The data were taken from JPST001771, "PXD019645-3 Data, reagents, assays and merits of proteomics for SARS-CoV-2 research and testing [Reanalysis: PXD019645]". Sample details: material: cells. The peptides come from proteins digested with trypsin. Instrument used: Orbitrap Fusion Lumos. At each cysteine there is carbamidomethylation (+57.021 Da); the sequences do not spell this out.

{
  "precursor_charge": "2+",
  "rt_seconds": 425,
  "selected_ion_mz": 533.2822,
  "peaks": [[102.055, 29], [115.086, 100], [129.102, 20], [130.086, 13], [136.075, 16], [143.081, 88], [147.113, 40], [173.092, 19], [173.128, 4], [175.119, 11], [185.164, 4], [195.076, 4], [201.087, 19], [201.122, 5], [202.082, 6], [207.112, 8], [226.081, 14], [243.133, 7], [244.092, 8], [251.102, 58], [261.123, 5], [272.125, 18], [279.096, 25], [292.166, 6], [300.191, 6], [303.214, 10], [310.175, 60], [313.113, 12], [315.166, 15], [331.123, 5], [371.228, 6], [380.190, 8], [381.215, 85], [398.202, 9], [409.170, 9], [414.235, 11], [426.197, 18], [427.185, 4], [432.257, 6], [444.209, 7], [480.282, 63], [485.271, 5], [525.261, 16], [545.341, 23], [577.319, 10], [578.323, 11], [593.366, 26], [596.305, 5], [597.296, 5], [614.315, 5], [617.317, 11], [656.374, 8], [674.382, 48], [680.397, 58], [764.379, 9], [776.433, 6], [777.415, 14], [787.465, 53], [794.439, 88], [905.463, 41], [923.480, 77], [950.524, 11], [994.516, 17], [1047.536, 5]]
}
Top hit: DYLELEKR, firm
Modifications: none
Molecular formula: C47H76N12O16
Calculated monoisotopic mass: 1064.5502 Da
Mass error: -0.4 ppm
Intensity explained: 21%
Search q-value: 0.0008
Peak assignments: 175.119: y1 | 303.214: y2 | 432.257: y3 | 545.341: y4 | 674.382: y5 | 787.465: y6 | 950.524: y7 | 279.096: b2 | 656.374: y5-H2O | 251.102: a2 | 102.055: imm(E) | 136.075: imm(Y)